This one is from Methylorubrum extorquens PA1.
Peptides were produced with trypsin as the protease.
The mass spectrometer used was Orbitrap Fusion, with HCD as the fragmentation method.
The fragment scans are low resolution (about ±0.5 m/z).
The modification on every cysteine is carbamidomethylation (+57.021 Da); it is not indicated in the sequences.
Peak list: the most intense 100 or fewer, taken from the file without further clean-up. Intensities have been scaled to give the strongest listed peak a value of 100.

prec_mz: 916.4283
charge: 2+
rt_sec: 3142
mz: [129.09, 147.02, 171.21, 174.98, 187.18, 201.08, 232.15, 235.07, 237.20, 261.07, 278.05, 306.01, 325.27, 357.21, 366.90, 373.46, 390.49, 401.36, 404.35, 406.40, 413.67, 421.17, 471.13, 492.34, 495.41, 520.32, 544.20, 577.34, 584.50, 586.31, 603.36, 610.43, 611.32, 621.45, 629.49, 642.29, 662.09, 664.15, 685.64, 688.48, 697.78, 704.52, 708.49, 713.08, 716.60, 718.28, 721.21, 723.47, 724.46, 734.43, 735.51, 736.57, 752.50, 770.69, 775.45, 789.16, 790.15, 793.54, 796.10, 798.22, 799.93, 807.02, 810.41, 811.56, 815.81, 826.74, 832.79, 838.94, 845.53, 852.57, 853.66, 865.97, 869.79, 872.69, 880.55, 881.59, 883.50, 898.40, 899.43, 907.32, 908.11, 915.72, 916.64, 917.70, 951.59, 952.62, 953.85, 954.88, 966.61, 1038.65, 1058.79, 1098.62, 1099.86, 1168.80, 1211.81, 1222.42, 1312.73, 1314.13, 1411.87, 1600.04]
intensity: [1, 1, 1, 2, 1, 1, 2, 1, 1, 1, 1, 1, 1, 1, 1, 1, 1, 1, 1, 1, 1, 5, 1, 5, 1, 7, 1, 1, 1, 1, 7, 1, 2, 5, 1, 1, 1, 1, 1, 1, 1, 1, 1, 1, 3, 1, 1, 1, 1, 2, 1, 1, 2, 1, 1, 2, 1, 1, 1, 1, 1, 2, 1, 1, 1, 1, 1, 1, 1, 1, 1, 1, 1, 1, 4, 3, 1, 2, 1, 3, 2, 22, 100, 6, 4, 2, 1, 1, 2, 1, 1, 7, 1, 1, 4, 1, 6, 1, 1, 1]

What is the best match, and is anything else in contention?
[-17.0265]-QGHDVTLFASGDSQTSAK - 99%

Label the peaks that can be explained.
b(4)-NH3 = 404.35 | y(4) = 406.40 | b(4) = 421.17 | a(5) = 492.34 | b(5) = 520.32 | b(6)-H2O = 603.36 | b(7) = 734.43 | b(7)+i = 735.51 | y(8) = 793.54 | y(16)^2 = 832.79 | a(8) = 853.66 | y(9) = 880.55 | parent-H2O^2 = 907.32 | y(10) = 951.59 | y(11) = 1098.62 | y(12) = 1211.81 | y(13) = 1312.73 | y(14) = 1411.87

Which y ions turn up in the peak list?
y4, y8, y9, y10, y11, y12, y13, y14 and y16.

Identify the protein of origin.
Putative glycosyl transferase (TK0001_4369, A0A1P8QW98), residues 35 to 52; it is shared, with other genes numbering 1.

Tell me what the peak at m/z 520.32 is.
m/z: 520.32 | Ion: b(5) | Description: the first 5 residues (QGHDV), charge 1+